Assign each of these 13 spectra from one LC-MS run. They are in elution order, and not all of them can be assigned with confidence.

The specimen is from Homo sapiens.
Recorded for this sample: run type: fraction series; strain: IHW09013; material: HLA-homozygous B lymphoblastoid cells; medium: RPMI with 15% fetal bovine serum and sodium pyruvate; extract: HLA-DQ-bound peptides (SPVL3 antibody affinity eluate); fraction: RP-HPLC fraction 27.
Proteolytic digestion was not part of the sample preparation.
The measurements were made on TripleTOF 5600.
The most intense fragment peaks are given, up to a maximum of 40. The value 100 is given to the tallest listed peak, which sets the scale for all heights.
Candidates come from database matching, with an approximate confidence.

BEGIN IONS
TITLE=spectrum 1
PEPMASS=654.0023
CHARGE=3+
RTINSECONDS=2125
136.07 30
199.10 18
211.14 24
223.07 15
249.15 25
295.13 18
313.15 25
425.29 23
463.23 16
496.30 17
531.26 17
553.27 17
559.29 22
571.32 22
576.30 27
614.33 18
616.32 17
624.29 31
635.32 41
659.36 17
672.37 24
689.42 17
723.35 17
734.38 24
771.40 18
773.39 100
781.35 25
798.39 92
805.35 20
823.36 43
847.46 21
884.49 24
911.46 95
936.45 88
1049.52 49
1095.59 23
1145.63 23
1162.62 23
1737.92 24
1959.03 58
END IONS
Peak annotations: 136.07 -> immonium Y; 211.14 -> b2+; 223.07 -> y2+; 313.15 -> internal-PSQ; 463.23 -> internal-YNKG; 531.26 -> internal-PSQAF; 571.32 -> y6-CH4SO+; 635.32 -> y6+; 723.35 -> y12-H2O++; 734.38 -> y7-CH4SO+; 773.39 -> b7+; 781.35 -> y7-NH3+; 798.39 -> y7+; 847.46 -> y8-CH4SO+; 911.46 -> y8+; 936.45 -> b8+; 1049.52 -> b9+; 1162.62 -> b10+; 1737.92 -> b15+
Proposed peptide: LPSQAFEYILYNKGIM(ox)G
P(correct): 90%
Error: +2.0 ppm

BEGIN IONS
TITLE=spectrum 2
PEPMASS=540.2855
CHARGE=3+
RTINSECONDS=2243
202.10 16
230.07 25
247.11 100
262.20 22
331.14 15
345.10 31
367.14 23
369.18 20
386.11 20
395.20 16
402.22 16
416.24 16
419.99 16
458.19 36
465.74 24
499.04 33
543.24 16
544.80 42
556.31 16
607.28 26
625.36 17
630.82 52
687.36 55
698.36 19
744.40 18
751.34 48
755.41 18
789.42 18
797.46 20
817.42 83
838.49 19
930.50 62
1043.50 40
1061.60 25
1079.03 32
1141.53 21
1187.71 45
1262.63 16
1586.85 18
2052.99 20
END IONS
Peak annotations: 465.74 -> b8++; 607.28 -> b5+; 630.82 -> b11++; 687.36 -> b12++; 744.40 -> y13++; 789.42 -> a7+; 817.42 -> b7+; 930.50 -> b8+; 1043.50 -> b9-H2O+
Proposed peptide: MRM(ox)ATPLLMQALPM-(amid)
P(correct): 50%
Other candidates: M(ox)RMATPLLMQALPM-(amid) (40%)

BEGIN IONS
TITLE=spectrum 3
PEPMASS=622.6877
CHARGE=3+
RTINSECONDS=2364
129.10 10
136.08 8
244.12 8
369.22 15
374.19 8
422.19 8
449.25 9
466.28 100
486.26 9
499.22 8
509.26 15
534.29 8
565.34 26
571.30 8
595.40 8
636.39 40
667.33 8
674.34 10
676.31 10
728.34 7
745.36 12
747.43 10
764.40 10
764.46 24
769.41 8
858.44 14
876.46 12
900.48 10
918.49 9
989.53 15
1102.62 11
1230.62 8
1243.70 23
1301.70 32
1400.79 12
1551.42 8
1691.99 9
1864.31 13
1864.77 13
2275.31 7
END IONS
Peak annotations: 136.08 -> immonium Y; 369.22 -> y3+; 449.25 -> y4-NH3+; 466.28 -> y4+; 565.34 -> y5+; 636.39 -> y6+; 747.43 -> y7-NH3+; 764.46 -> y7+; 900.48 -> b8-H2O+; 918.49 -> b8+; 989.53 -> b9+; 1102.62 -> b10+; 1301.70 -> b12+; 1400.79 -> b13+
Proposed peptide: LALENYITALQAVPPRP
P(correct): 90%
Error: +0.1 ppm

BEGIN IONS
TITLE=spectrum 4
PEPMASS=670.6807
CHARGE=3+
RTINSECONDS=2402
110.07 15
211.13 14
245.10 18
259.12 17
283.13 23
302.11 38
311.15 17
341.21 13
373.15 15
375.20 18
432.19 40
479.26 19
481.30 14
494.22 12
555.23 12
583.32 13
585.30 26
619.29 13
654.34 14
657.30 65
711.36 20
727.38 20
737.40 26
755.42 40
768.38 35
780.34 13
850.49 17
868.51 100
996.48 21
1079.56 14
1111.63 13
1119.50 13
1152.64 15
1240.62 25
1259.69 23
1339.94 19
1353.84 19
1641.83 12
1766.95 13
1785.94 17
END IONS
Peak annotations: 302.11 -> internal-PM(ox)G; 373.15 -> internal-PM(ox)GA; 432.19 -> y4+; 657.30 -> y6+; 737.40 -> b7-H2O+; 755.42 -> b7+; 850.49 -> b8-H2O+; 868.51 -> b8+; 1240.62 -> b12+
Proposed peptide: TPLLMQALPM(ox)GALPQGPMQ
P(correct): 90%
Error: +2.7 ppm

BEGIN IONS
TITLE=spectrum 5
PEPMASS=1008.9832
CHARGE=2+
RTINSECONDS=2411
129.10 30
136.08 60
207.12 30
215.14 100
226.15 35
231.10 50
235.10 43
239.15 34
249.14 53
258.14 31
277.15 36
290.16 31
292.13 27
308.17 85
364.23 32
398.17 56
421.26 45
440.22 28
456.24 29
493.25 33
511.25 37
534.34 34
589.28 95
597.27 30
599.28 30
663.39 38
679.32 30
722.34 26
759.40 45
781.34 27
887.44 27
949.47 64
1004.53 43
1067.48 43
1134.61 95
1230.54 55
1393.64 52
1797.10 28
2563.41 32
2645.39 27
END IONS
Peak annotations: 136.08 -> immonium Y; 235.10 -> b2+; 398.17 -> b3+; 440.22 -> internal-LYY; 456.24 -> internal-PTEK; 493.25 -> b4-H2O+; 511.25 -> b4+; 589.28 -> y5+; 1067.48 -> y9+; 1230.54 -> y10+; 1393.64 -> y11+
Proposed peptide: SFYLLYYTEFTPTEKD
P(correct): 90%
Error: +5.7 ppm

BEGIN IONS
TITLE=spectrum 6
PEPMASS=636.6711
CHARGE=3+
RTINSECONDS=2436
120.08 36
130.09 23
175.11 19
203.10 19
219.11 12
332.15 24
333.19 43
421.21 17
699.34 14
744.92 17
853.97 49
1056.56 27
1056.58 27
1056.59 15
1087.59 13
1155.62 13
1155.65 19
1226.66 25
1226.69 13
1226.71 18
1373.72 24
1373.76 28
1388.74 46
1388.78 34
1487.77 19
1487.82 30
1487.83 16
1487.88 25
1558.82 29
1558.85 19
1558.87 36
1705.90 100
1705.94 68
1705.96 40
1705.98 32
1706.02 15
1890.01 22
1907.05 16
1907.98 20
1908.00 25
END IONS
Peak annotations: 120.08 -> immonium F; 130.09 -> y1-NH3+; 175.11 -> a2+; 203.10 -> b2+; 332.15 -> b3-H2O+; 333.19 -> y2+; 421.21 -> b4+; 1087.59 -> y9+; 1388.74 -> y12+; 1487.82 -> y13+; 1558.82 -> b15-NH3+; 1558.85 -> y14+; 1705.94 -> y15+; 1908.00 -> precursor+
Proposed peptide: TTFAVTSILRVAAEDWK
P(correct): 90%
Error: -12.5 ppm

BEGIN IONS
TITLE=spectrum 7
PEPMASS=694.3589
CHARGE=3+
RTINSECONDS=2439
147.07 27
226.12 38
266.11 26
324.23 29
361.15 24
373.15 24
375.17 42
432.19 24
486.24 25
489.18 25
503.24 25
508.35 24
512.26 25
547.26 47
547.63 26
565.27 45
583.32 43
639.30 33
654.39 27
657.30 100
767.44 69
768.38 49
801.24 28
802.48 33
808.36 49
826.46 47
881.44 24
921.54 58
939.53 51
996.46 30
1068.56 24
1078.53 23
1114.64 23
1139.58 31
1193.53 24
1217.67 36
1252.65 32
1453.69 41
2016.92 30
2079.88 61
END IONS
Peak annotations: 147.07 -> y1+; 324.23 -> internal-PLL; 373.15 -> internal-PM(ox)GA; 375.17 -> y3+; 432.19 -> y4+; 486.24 -> internal-PM(ox)GAL; 583.32 -> internal-PLLMQ; 657.30 -> y6+; 826.46 -> b8+; 881.44 -> y9-NH3+; 921.54 -> b9-H2O+; 939.53 -> b9+; 1078.53 -> y11-CH4SO+
Proposed peptide: ATPLLMQALPM(ox)GALPQGPMQ
P(correct): 90%
Error: +1.4 ppm

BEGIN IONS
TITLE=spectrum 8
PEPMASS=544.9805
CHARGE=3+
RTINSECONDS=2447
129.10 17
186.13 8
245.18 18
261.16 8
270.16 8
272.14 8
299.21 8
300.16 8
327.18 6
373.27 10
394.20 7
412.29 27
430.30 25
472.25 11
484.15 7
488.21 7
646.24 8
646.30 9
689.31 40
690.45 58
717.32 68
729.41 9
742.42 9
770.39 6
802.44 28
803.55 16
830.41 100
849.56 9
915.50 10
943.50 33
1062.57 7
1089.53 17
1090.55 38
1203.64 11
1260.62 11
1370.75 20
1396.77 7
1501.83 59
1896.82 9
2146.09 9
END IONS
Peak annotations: 245.18 -> y2+; 261.16 -> internal-LF; 272.14 -> b2+; 299.21 -> internal-IGK; 373.27 -> y3+; 412.29 -> y4-H2O+; 430.30 -> y4+; 472.25 -> b9++; 488.21 -> b4+; 646.30 -> b6+; 690.45 -> y6+; 717.32 -> b7+; 742.42 -> b14-H2O++; 803.55 -> y7+; 830.41 -> b8+; 915.50 -> a9+; 943.50 -> b9+; 1062.57 -> a10+; 1090.55 -> b10+; 1203.64 -> b11+; 1260.62 -> b12+; 1370.75 -> b13-H2O+; 1501.83 -> b14+
Proposed peptide: RDTDTGALLFIGKIL
P(correct): 99%
Error: -3.0 ppm

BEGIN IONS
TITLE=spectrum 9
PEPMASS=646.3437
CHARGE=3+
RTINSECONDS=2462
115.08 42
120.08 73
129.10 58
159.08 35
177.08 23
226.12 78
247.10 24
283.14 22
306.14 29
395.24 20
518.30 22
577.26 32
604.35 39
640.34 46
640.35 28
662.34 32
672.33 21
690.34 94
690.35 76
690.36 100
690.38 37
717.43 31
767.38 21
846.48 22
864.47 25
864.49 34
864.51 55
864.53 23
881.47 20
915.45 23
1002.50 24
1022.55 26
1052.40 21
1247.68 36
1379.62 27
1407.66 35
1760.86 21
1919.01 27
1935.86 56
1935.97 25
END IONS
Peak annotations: 120.08 -> immonium F; 159.08 -> y2-H2O+; 177.08 -> y2+; 283.14 -> b3-H2O+; 306.14 -> internal-SAF; 518.30 -> internal-KEFL; 577.26 -> b5+; 604.35 -> y5+; 640.34 -> precursor-H2O+++; 662.34 -> a6+; 672.33 -> b6-H2O+; 690.35 -> b6+; 717.43 -> y6+; 846.48 -> y7-H2O+; 864.49 -> y7+; 915.45 -> b8+; 1002.50 -> b9+; 1022.55 -> y9+; 1247.68 -> y11+
Proposed peptide: GDKEFLPQSAFLKWLGT
P(correct): 99%
Error: -0.1 ppm

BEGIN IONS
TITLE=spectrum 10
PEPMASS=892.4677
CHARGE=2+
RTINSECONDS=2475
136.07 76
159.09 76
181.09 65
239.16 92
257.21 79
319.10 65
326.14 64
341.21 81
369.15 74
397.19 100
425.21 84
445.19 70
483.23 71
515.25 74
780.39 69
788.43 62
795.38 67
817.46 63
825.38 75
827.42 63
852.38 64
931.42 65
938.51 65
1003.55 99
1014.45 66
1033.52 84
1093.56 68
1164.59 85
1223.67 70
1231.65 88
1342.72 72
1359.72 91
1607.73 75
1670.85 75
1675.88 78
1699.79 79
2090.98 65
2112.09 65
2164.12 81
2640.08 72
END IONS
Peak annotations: 425.21 -> b4+; 817.46 -> y6+; 1003.55 -> y7+; 1231.65 -> y9+; 1342.72 -> y10-NH3+; 1359.72 -> y10+
Proposed peptide: (pyro)-QEAIQDLWQWRKSL
P(correct): 90%
Error: +8.7 ppm

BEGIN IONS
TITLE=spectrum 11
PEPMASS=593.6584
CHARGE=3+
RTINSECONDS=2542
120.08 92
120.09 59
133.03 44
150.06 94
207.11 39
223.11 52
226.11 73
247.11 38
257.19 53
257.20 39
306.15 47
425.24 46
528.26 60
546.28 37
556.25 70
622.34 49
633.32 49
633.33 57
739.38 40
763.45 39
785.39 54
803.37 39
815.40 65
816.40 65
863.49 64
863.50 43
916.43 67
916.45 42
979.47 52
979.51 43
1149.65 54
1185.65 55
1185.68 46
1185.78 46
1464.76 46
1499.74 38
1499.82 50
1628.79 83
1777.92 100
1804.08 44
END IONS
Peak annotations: 120.08 -> immonium F; 223.11 -> y2+; 226.11 -> b2-H2O+; 556.25 -> b5-NH3+; 622.34 -> y6+; 785.39 -> b7-H2O+; 803.37 -> b7+; 863.50 -> y8+; 916.45 -> b8+
Proposed peptide: DKSLEETIIQKAISGF
P(correct): 90%
Error: +4.0 ppm

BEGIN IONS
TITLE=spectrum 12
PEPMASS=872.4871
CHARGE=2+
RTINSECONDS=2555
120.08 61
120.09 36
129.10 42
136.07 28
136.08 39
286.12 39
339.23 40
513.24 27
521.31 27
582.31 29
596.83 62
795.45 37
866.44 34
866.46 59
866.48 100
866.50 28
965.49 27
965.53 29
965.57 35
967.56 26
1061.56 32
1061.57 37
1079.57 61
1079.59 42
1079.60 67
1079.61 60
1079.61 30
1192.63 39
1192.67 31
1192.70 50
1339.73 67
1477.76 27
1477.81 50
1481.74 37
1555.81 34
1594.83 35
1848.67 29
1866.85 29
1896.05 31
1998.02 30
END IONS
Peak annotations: 120.08 -> immonium F; 339.23 -> b3+; 596.83 -> b11++; 795.45 -> b7+; 866.48 -> b8+; 965.53 -> b9+; 1061.57 -> b10-H2O+; 1079.59 -> b10+; 1192.67 -> b11+; 1339.73 -> b12+; 1594.83 -> b15-H2O+
Proposed peptide: KPILDNNAVNLFSSVL
P(correct): 90%
Error: +1.7 ppm

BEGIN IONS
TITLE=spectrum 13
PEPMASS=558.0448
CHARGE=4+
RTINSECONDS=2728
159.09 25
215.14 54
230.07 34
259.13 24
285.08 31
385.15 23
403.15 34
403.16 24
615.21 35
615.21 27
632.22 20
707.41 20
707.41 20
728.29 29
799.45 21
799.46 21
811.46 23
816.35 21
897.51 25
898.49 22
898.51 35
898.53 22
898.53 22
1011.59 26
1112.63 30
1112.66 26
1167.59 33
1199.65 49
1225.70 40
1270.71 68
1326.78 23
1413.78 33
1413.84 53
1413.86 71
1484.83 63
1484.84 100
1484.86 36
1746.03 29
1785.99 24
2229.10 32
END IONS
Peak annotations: 159.09 -> immonium W; 215.14 -> y2+; 230.07 -> b2+; 385.15 -> internal-WDT-H2O; 403.16 -> internal-WDT; 615.21 -> b5-NH3+; 632.22 -> b5+; 707.41 -> y13++; 728.29 -> b6-NH3+; 799.46 -> y15++; 816.35 -> b7+; 897.51 -> y8+; 898.51 -> y17-H2O++; 1112.63 -> y10+; 1225.70 -> y11+; 1326.78 -> y12+; 1413.78 -> y13+; 1484.84 -> y14+
Proposed peptide: DNWDTLASTLSKVREQLGPV
P(correct): 90%
Error: +2.9 ppm